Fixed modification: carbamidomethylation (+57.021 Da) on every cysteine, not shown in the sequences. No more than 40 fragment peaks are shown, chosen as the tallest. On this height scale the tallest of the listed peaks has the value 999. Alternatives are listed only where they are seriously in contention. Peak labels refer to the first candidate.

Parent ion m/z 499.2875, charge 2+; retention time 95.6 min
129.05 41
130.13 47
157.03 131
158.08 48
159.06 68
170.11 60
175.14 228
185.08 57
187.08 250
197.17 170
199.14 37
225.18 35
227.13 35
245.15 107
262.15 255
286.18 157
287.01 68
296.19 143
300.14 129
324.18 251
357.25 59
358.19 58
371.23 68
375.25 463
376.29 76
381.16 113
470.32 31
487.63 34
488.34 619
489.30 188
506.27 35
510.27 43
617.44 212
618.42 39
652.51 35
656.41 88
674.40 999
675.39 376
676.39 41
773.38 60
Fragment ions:
y1-H2O: 157.03
y1: 175.14
a2: 197.17
b2: 225.18
y2-NH3 or y4++: 245.15
y2: 262.15
a3: 296.19
y5-H2O++: 300.14
b3: 324.18
y3-H2O: 357.25
y3: 375.25
y3 isotope: 376.29
b4: 381.16
y4-H2O: 470.32
y4: 488.34
y4 isotope: 489.30
b5: 510.27
y5: 617.44
y5 isotope: 618.42
y6-H2O: 656.41
y6: 674.40
y6 isotope: 675.39
y7: 773.38
Match: (pyro)-QLVGEILSR - 0.99
Error: +0.1 ppm | Matched intensity: 81% | Backbone bonds with an ion: 7 of 8 | Residues whose order the peaks leave open: Q1-L2

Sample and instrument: Sample organism: Mycolicibacterium smegmatis. Sample conditions: material: whole cells; medium: Middlebrook 7H9; time: mid-exponential phase (OD600 0.8); genotype: wild type. The sample was digested using trypsin. Spectra from Orbitrap Fusion. Fragment m/z values are accurate only to about 0.5.